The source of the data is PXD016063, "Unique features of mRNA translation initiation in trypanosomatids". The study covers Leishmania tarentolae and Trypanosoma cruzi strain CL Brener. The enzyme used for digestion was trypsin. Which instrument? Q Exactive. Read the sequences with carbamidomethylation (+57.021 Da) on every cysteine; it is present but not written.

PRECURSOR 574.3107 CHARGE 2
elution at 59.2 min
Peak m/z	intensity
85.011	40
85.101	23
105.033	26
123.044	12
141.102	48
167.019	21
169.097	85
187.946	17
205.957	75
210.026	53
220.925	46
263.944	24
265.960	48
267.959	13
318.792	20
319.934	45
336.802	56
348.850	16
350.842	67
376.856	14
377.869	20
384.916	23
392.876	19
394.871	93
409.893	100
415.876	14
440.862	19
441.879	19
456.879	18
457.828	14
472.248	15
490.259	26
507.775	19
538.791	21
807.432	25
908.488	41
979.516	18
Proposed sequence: APATGFIAANSK - probable
Modified residues: none; Calculated monoisotopic mass: 1146.6033 Da; Matched intensity: 22%; Protein match: Uncharacterized protein (Tc00.1047053511217.90, Q4DVD2); Residues: 1562-1573; Organism: Trypanosoma cruzi; Residues whose order the peaks leave open: G5-I7, A8-K12
Assignments: y5 490.259 | y8 807.432 | y9 908.488 | y10 979.516 | y11²⁺ 538.791 | b2 169.097 | y5-H2O 472.248 | a2 141.102